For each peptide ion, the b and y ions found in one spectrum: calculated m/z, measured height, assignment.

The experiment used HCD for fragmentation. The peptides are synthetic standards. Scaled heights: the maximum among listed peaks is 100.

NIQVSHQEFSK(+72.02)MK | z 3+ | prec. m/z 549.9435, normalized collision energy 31
147.113 [100] <y1>
646.819 [68] <y10(2+)>
228.134 [58] <b2>
597.285 [37] <y9(2+)>
553.769 [37] <y8(2+)>
710.848 [37] <y11(2+)>
712.370 [35] <y5>
565.301 [28] <y4>
1193.562 [26] <y9>
841.412 [22] <y6>
969.471 [21] <y7>
278.153 [18] <y2>
478.269 [15] <y3>
356.193 [11] <b3>
485.239 [11] <y7(2+)>
767.390 [11] <y12(2+)>
1106.530 [6] <y8>
542.293 [6] <b5>
421.210 [3] <y6(2+)>

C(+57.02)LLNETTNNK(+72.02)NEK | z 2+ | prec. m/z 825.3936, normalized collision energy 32
1020.496 [100] <y8>
1263.581 [81] <y10>
919.448 [68] <y7>
1376.665 [46] <y11>
818.400 [40] <y6>
390.198 [39] <y3>
1149.538 [33] <y9>
147.113 [28] <y1>
276.155 [21] <y2>
704.357 [19] <y5>
590.314 [12] <y4>
1060.473 [9] <b9>
632.294 [9] <y10(2+)>
630.798 [8] <b10(2+)>
946.430 [3] <b8>

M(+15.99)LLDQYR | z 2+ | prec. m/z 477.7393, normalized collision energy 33
694.352 [100] <y5>
581.268 [65] <y4>
466.241 [46] <y3>
175.119 [35] <y1>
338.182 [26] <y2>
807.436 [21] <y6>
261.127 [14] <b2>
374.211 [9] <b3>
617.296 [1] <b5>

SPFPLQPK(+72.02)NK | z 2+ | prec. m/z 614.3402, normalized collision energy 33
558.325 [100] <y4>
896.520 [100] <y7>
185.092 [50] <b2>
448.764 [25] <y7(2+)>
1043.588 [22] <y8>
332.160 [17] <b3>
799.467 [17] <y6>
147.113 [14] <y1>
522.298 [11] <y8(2+)>
686.383 [11] <y5>
261.156 [9] <y2>
670.356 [7] <b6>
461.272 [4] <y3>
542.297 [4] <b5>
429.213 [2] <b4>
570.824 [2] <y9(2+)>

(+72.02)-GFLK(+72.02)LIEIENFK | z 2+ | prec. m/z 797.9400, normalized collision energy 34
277.118 [100] <b2>
390.200 [75] <y6(2+)>
390.202 [75] <b3>
147.113 [50] <y1>
408.224 [42] <y3>
590.318 [36] <b4>
892.477 [30] <y7>
651.353 [30] <b10(2+)>
294.181 [29] <y2>
779.393 [28] <y6>
650.351 [28] <y5>
1005.562 [24] <y8>
537.267 [23] <y4>
703.403 [17] <b5>
1465.830 [11] <y11>

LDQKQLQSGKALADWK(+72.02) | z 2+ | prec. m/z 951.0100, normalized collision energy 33
357.177 [100] <b3>
520.240 [14] <y3>
591.277 [5] <y4>
485.272 [4] <b4>
704.361 [3] <y5>
405.213 [3] <y2>
775.398 [3] <y6>
471.256 [2] <b8(2+)>
229.118 [2] <b2>
219.134 [1] <y1>

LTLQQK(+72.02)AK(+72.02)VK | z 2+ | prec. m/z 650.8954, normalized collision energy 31
147.113 [100] <y1>
973.568 [68] <y7>
845.509 [59] <y6>
215.139 [49] <b2>
517.334 [44] <y4>
717.451 [33] <y5>
446.297 [23] <y3>
246.181 [20] <y2>
1086.652 [16] <y8>
456.282 [10] <b4>
584.340 [10] <b5>
784.456 [9] <b6>
328.223 [6] <b3>
1187.699 [4] <y9>
423.258 [3] <y6(2+)>

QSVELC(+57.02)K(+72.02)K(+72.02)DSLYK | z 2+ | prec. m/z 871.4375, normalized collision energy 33
147.113 [100] <y1>
825.435 [43] <y6>
310.176 [41] <y2>
216.098 [32] <b2>
510.292 [32] <y4>
315.166 [30] <b3>
625.319 [23] <y5>
1025.551 [14] <y7>
717.324 [14] <b6>
444.209 [12] <b4>

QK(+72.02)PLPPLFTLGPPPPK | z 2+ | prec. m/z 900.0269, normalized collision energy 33
1260.735 [100] <y12>
630.871 [96] <y12(2+)>
1470.872 [79] <y14>
329.182 [68] <b2>
147.113 [38] <y1>
535.324 [32] <y5>
341.218 [23] <y3>
592.345 [20] <y6>
438.271 [20] <y4>
1163.682 [19] <y11>
244.166 [18] <y2>
426.235 [15] <b3>

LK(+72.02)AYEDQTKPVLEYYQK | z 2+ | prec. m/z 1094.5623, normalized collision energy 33
314.207 [100] <b2>
1039.546 [91] <y8>
385.245 [84] <b3>
601.298 [31] <y4>
1511.774 [29] <y12>
438.235 [27] <y3>
1167.641 [27] <y9>
843.425 [22] <y6>
1268.688 [17] <y10>
275.171 [14] <y2>
1640.817 [14] <y13>
730.341 [13] <y5>
937.962 [13] <y15(2+)>
1803.880 [13] <y14>
1874.917 [13] <y15>
147.113 [13] <y1>
548.308 [12] <b4>
902.444 [10] <y14(2+)>
1021.509 [8] <b16(2+)>
1396.747 [7] <y11>
1149.579 [6] <b9>
792.377 [6] <b6>
677.350 [6] <b5>
1038.020 [5] <y16(2+)>
942.493 [5] <y7>
1587.826 [4] <b13>
1345.700 [4] <b11>
920.436 [4] <b7>
820.912 [4] <y13(2+)>

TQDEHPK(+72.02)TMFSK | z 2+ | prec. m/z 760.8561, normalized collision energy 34
910.470 [100] <y7>
234.145 [50] <y2>
611.242 [41] <b5>
1291.599 [31] <y10>
230.114 [29] <b2>
381.213 [27] <y3>
147.113 [26] <y1>
512.254 [22] <y4>
613.301 [20] <y5>
1140.499 [19] <b9>
345.140 [19] <b3>
1047.529 [14] <y8>
1287.567 [13] <b10>
1009.458 [11] <b8>
474.183 [9] <b4>
908.411 [8] <b7>
813.417 [7] <y6>
588.790 [6] <y9(2+)>
646.303 [6] <y10(2+)>

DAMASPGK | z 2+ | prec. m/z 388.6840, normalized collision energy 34
204.134 [100] <y2>
147.113 [29] <y1>
389.149 [14] <b4>
388.219 [11] <y4>
661.334 [1] <y7>
187.071 [1] <b2>

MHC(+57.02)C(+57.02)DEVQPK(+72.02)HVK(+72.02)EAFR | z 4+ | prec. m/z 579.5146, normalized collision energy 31
628.343 [100] <y9(2+)>
958.510 [41] <y7>
175.119 [30] <y1>
722.383 [23] <y5>
479.759 [22] <y7(2+)>
269.107 [20] <b2>
522.267 [17] <y4>
393.224 [13] <y3>
821.452 [12] <y6>
1158.627 [7] <y8>
692.373 [6] <y10(2+)>
419.231 [5] <y9(3+)>
1255.679 [5] <y9>
494.940 [4] <y11(3+)>
322.187 [3] <y2>
741.907 [3] <y11(2+)>
665.290 [2] <b15(3+)>
361.695 [2] <y5(2+)>
863.942 [1] <y13(2+)>
806.428 [1] <y12(2+)>

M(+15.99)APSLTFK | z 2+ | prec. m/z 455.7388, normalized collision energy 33
147.113 [100] <y1>
692.398 [78] <y6>
294.181 [40] <y2>
595.345 [25] <y5>
395.229 [21] <y3>
346.703 [17] <y6(2+)>
508.313 [13] <y4>
219.080 [12] <b2>